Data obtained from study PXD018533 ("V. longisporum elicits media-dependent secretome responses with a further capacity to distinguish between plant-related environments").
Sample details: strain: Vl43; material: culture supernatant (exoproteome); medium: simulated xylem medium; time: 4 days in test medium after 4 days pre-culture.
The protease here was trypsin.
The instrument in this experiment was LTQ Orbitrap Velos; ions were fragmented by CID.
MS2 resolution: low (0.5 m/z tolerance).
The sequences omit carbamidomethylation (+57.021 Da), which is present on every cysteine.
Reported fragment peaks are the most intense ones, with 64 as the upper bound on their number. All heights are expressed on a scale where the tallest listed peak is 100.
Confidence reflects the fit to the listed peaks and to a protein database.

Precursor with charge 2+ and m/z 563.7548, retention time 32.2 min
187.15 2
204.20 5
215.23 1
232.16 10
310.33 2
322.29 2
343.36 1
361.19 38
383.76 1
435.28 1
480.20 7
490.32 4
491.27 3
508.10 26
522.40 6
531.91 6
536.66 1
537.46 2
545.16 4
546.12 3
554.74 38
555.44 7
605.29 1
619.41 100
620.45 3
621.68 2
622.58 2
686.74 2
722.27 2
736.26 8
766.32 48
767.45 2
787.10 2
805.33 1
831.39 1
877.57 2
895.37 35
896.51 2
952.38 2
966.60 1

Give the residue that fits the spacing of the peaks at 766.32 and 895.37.
For a gap of 129.05, the match is glutamate (E), with residue mass 129.04.

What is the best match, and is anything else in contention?
CAEFPSLM[Oxidation]R
P(correct): 0.99

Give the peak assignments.
204.20 is a2; 232.16 is b2; 310.33 is y5++; 361.19 is b3; 480.20 is a4; 490.32 is b4-H2O; 508.10 is b4; 522.40 is y4; 554.74 is precursor-H2O++; 619.41 is y5; 620.45 is y5 M+1; 766.32 is y6; 767.45 is y6 M+1; 877.57 is y7-H2O; 895.37 is y7; 896.51 is y7 M+1

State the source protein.
galacturonan 1,4-alpha-galacturonidase (BN1723_002575, A0A0G4LBI0), residues 469 to 477; number of other genes with the same peptide: 4.

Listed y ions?
y4, y5, y6 and y7.

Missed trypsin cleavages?
None were missed.